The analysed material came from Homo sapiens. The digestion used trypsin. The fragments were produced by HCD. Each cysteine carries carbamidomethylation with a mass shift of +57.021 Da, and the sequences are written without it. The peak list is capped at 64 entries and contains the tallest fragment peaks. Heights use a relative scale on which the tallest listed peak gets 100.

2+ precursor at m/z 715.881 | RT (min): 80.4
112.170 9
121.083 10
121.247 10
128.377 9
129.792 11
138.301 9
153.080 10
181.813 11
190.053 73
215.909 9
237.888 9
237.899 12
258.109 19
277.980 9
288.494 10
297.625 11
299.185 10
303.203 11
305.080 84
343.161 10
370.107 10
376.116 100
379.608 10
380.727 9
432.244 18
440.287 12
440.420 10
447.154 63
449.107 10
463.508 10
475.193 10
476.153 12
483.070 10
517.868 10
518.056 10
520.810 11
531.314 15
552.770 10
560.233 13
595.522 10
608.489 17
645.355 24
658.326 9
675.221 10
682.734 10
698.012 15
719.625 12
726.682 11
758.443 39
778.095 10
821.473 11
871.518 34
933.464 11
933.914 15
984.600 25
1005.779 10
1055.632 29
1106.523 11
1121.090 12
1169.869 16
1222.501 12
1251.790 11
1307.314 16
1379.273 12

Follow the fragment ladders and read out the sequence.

Precursor m/z 715.881, charge 2+, neutral mass 1429.747 Da.

Starting from water plus a proton (19.018), the y series reads from the C-terminus:
y(n) 303.203: +284.185 = perhaps K + R (order unknown)
y(n) 432.244: +129.041 = E
y(n) 531.314: +99.070 = V
y(n) 645.355: +114.041 = N
y(n) 758.443: +113.088 = L/I
y(n) 871.518: +113.075 = L/I
y(n) 984.600: +113.082 = L/I
y(n) 1055.632: +71.032 = A
From the final y ion to the whole peptide (MH+): 375.12 = an unresolved gap

Start at 1.007 (a proton) and follow the b series from the N-terminus:
b1 190.053: +189.046 = M(+15.99) with the terminal +42.01
b2 305.080: +115.027 = D
b3 376.116: +71.036 = A
b4 447.154: +71.038 = A
b5 560.233: +113.079 = L/I

These singly charged ions give only part of the sequence: (+42.01)-M(+15.99)DAALLLNVE<284.185>. I and L are not distinguished.

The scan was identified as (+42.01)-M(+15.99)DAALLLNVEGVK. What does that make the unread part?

The gap of 284.185 is GVK, calculated 284.185.
Total: 1429.749 Da calculated, 1429.747 Da from the precursor.

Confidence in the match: 0.99
Fragment annotation: {"y3": 303.203, "y4": 432.244, "y5": 531.314, "y6": 645.355, "y7": 758.443, "y8": 871.518, "y9": 984.600, "y10": 1055.632, "b1": 190.053, "b2": 305.080, "b3": 376.116, "b4": 447.154, "b5": 560.233, "internal-DAA": 258.109, "internal-NVE": 343.161, "internal-LLNV": 440.287}